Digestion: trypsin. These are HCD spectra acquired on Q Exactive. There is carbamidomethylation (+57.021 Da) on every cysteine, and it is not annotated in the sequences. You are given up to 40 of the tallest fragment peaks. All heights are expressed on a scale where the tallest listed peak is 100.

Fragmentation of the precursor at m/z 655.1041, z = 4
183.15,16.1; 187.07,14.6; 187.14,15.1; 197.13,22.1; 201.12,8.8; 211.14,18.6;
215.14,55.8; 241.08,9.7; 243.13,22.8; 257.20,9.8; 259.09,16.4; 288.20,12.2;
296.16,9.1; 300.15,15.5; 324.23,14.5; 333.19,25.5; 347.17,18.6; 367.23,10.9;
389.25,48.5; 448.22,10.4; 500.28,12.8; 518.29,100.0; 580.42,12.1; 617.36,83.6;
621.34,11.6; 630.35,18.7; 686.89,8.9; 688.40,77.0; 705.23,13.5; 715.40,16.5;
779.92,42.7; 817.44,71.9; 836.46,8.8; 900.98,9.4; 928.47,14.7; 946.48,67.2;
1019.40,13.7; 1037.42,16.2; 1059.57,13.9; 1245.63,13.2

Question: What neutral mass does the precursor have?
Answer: The expression (m/z − 1.00728) × 4 evaluates to 2616.387 Da.

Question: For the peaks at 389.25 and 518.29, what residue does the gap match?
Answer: The interval measures 129.04 and matches glutamate (E), residue mass 129.04.

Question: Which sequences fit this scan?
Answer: KKPIIMSTGMATLGEIEEAVETIR - confident

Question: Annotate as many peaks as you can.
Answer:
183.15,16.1 internal PI-CO; 187.07,14.6 internal GE; 187.14,15.1 internal TL-CO; 197.13,22.1 internal TL-H2O; 201.12,8.8 unknown; 211.14,18.6 internal PI;
215.14,55.8 internal TL; 241.08,9.7 internal EE-H2O; 243.13,22.8 internal EI; 257.20,9.8 b2; 259.09,16.4 internal EE; 288.20,12.2 y2;
296.16,9.1 unknown; 300.15,15.5 internal LGE; 324.23,14.5 internal PII; 333.19,25.5 unknown; 347.17,18.6 unknown; 367.23,10.9 unknown;
389.25,48.5 y3; 448.22,10.4 unknown; 500.28,12.8 y4-H2O; 518.29,100.0 y4; 580.42,12.1 b5; 617.36,83.6 y5;
621.34,11.6 b12-H2O²⁺; 630.35,18.7 b12²⁺; 686.89,8.9 b13²⁺; 688.40,77.0 y6; 705.23,13.5 unknown; 715.40,16.5 b14²⁺;
779.92,42.7 b15²⁺; 817.44,71.9 y7; 836.46,8.8 b16²⁺; 900.98,9.4 b17²⁺; 928.47,14.7 y8-H2O; 946.48,67.2 y8;
1019.40,13.7 unknown; 1037.42,16.2 unknown; 1059.57,13.9 y9; 1245.63,13.2 y11